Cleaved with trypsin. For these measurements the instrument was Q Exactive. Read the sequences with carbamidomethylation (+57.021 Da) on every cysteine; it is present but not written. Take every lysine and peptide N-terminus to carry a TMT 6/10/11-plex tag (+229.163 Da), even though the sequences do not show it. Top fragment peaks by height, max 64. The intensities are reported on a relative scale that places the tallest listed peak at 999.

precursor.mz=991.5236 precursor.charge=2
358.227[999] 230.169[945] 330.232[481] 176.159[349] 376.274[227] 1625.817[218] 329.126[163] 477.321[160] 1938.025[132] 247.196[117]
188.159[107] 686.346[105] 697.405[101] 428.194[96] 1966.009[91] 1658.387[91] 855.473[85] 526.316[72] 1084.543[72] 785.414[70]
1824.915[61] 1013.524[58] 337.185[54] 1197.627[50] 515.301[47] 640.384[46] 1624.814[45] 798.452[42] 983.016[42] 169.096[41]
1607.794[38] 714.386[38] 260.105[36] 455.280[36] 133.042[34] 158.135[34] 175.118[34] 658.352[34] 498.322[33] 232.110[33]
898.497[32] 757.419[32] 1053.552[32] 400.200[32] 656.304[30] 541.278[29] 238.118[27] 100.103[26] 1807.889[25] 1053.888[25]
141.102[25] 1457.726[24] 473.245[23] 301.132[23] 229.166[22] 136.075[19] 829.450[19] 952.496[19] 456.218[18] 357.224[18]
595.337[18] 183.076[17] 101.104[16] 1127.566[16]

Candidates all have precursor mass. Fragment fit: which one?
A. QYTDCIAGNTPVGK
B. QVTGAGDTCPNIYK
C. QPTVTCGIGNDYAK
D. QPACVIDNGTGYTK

(D)
Matched fragment ions of the b and y series: 3 for A, 3 for B, 4 for C and 17 for D.

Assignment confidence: 99%
Identified fragments:
imm C(cam): 133.042
imm Y: 136.075
int PA-CO: 141.102
int PA: 169.096
intact tag: 230.169
int CV-CO: 232.110
int CV: 260.105
int PAC: 329.126
a1: 330.232
b1: 358.227
y1: 376.274
int PACV: 428.194
b2: 455.280
y2: 477.321
a3: 498.322
b3: 526.316
int PACVI: 541.278
y3: 640.384
int PACVID: 656.304
a4: 658.352
b4: 686.346
y4: 697.405
a5: 757.419
b5: 785.414
y5: 798.452
y6: 855.473
b6: 898.497
y7-NH3: 952.496
prec-NH3(2+): 983.016
b7: 1013.524
y8: 1084.543
b8: 1127.566
y9: 1197.627
y13-NH3: 1607.794
y13: 1624.814